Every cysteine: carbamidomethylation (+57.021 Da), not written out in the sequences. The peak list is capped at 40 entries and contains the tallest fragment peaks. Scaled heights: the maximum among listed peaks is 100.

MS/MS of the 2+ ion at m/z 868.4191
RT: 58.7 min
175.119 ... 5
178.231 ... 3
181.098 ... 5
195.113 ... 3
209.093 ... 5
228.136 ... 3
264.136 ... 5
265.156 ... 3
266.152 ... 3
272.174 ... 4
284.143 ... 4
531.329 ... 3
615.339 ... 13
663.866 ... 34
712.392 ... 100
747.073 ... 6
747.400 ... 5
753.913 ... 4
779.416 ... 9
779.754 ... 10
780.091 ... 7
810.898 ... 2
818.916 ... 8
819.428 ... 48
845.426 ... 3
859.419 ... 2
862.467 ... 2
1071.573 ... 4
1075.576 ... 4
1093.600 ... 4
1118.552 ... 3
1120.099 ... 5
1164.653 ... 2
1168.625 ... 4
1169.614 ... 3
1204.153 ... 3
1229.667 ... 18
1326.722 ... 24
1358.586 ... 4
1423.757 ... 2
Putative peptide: MT[+79.9663]PPPGPQYGVGSVLR (confidence 90%)
Monoisotopic mass: 1734.8164 Da | Precursor error: +4.1 ppm | Explained intensity: 68% | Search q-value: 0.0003 | Organism: Mus musculus | Residues whose order the peaks leave open: M1-T2, P5-V11, G12-L15
Marked peaks:
m/z 175.119: y1
m/z 531.329: y5
m/z 1229.667: y12
m/z 615.339: y12²⁺
m/z 1326.722: y13
m/z 663.866: y13²⁺
m/z 1423.757: y14
m/z 712.392: y14²⁺
m/z 753.913: y15-H3PO4²⁺
m/z 819.428: p-H3PO4²⁺
m/z 859.419: p-H2O²⁺
m/z 195.113: internal PP

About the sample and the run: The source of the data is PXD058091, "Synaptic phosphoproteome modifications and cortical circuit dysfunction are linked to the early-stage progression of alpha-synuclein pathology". In terms of species, the sample is from Mus musculus. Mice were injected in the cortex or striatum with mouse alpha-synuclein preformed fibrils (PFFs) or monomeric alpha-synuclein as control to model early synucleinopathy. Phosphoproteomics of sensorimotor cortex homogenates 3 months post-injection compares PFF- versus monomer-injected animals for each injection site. Sample conditions: strain: C57; material: sensorimotor cortex homogenate; treatment: alpha-synuclein preformed fibrils; time: 3 months post-injection; extract: phosphopeptide enrichment (PolyMAC). Protease used: trypsin. Precursors were fragmented using HCD; instrument: Orbitrap Fusion Lumos.